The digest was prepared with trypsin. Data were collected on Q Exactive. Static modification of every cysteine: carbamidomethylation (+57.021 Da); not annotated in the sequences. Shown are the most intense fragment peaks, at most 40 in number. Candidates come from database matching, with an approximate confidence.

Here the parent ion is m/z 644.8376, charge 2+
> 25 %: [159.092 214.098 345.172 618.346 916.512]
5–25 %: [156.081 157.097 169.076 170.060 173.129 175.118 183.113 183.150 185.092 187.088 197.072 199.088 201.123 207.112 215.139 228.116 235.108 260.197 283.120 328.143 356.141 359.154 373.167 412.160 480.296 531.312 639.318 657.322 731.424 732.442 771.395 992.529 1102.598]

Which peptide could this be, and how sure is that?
{"WWGQLSAAEIK": 0.99}

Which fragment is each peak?
mz,ion
260.20,y2
531.31,y5
618.35,y6
731.42,y7
916.51,y9
1102.60,y10
373.17,b2
345.17,a2
173.13,internal-LS-CO
183.11,internal-LS-H2O
201.12,internal-LS
359.15,internal-SAAE
159.09,immonium W

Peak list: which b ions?
b2.

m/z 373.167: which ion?
The peak at m/z 373.167 comes from b2, that is, the first 2 residues (WW), charge 1+.

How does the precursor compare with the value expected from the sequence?
With a calculated m/z of 644.8379, the error comes to -0.4 ppm.